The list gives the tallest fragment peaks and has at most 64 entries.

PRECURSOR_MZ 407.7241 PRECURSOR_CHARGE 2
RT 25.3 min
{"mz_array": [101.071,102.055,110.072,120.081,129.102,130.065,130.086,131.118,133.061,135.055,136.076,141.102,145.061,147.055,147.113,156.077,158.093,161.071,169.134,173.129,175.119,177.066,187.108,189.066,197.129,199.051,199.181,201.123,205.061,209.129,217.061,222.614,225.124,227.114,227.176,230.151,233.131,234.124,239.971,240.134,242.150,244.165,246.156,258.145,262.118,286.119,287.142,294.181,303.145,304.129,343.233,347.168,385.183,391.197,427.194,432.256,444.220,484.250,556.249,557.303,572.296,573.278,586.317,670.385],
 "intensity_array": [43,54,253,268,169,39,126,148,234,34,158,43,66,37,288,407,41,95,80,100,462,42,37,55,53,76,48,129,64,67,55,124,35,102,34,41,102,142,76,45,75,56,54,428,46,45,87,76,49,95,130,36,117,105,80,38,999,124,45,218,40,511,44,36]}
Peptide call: SGLLPGDR
Estimated confidence: very high, 98%
Other possibilities: none found
Modified residues: none | Molecular formula: C34H59N11O12 | Precursor mass error: -1.0 ppm | Intensity explained: 32% | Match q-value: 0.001 | Taxon: Mycobacterium tuberculosis | Residues the ladder does not order: S1-G2, G6-D7
Labelled peaks:
b2: 145.06
y1-NH3: 158.09
y1: 175.12
y4++: 222.61
a3: 230.15
b3-H2O: 240.13
b3: 258.15
y3: 347.17
y4-NH3: 427.19
y4: 444.22
y5: 557.30
y6: 670.39

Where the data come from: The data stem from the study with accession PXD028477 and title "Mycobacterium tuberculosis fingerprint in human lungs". Species listed for the study: Homo sapiens and Mycobacterium tuberculosis H37Rv. EBC lyophilised; 35 µg protein in 5% SDS, TCEP/chloroacetamide, S-Trap trypsin digestion; nanoLC C18 50 cm, 60 min gradient, Q Exactive HF-X DDA top12 HCD; Mascot search against human and M. tuberculosis H37Rv. Sample details: material: exhaled breath condensate; extract: total protein, trypsin digest. Enzyme: trypsin. The measurements were made on Q Exactive HF-X.